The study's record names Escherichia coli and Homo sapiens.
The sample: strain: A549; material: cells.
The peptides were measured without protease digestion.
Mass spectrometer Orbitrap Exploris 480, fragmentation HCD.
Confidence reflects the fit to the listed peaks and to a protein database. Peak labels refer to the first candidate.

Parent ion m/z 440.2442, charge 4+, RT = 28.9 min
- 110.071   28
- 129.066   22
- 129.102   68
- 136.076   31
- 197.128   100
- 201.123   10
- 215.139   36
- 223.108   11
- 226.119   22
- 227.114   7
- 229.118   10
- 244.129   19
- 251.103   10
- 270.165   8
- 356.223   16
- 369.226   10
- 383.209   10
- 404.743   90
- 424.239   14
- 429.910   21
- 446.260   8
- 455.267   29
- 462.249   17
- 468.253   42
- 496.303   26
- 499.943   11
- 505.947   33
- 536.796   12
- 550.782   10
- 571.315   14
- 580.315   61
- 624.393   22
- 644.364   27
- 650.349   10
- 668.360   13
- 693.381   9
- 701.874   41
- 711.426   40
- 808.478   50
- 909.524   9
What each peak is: y2+ at 227.114, y4+ at 496.303, y5+ at 624.393, y6+ at 711.426, y7+ at 808.478, y7++ at 404.743, y7+++ at 270.165, y8+ at 909.524, y8++ at 455.267, y9++ at 536.796, y10++ at 580.315, y11++ at 644.364, y11+++ at 429.910, y12++ at 701.874, y12+++ at 468.253, y13+++ at 505.947, y8-H2O++ at 446.260, b6-H2O+ at 668.360, a2+ at 215.139, internal-ID-CO at 201.123, internal-SY-CO at 223.108, internal-ID at 229.118, internal-DK at 244.129, internal-SY at 251.103, imm(H) at 110.071, imm(Y) at 136.076
Proposed sequence: EIIDKSYTPSKIRHA (confidence 99%)
Precursor error: +0.3 ppm
Intensity explained: 68%
Bonds covered: 11 of 14
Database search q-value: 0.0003
Protein match: Sorting nexin-3 (SNX3, O60493)
Protein positions: 148-162
Protein's organism: Homo sapiens
Observed mass: 1756.948 Da
Order not fixed by the main ion series: E1-I2, I12-R13, H14-A15